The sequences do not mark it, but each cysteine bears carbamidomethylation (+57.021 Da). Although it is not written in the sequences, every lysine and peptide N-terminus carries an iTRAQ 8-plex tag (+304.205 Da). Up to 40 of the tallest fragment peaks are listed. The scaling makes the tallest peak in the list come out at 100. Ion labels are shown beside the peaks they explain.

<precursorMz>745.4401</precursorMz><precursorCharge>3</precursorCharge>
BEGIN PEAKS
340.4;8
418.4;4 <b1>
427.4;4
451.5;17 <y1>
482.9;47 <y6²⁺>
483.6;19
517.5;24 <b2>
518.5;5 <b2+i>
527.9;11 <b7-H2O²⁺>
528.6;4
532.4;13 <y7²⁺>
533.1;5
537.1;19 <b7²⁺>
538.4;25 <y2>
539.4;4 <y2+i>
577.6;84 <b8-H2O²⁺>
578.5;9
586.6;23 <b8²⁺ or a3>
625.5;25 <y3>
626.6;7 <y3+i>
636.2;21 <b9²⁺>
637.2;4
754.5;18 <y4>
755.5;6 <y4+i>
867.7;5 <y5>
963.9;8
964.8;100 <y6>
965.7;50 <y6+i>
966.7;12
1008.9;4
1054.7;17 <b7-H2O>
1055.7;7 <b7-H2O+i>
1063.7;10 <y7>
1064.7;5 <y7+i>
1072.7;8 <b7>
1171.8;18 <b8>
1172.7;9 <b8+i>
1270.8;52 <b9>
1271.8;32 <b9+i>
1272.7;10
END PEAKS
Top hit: LVPELDTVVPLESSK
ID confidence: very strong
Modifications: only the fixed ones
Molecular formula: C87[13C]14H172N22[15N]2O31
Theoretical neutral mass: 2233.3031 Da
Intensity explained: 88%
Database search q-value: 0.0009
From protein: Propionyl-CoA carboxylase beta chain, mitochondrial (Pccb, P07633)
Position in protein: 300-314
Order taken from the database: P3-T7

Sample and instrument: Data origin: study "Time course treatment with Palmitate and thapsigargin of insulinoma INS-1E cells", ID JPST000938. Species of origin: Rattus rattus. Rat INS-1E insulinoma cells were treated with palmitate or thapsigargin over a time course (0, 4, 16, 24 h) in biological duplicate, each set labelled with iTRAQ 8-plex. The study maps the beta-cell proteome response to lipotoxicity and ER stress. Peptides were produced with trypsin as the protease. Instrument = LTQ Orbitrap Velos; fragmentation = CID. Fragment m/z values are accurate only to about 0.5.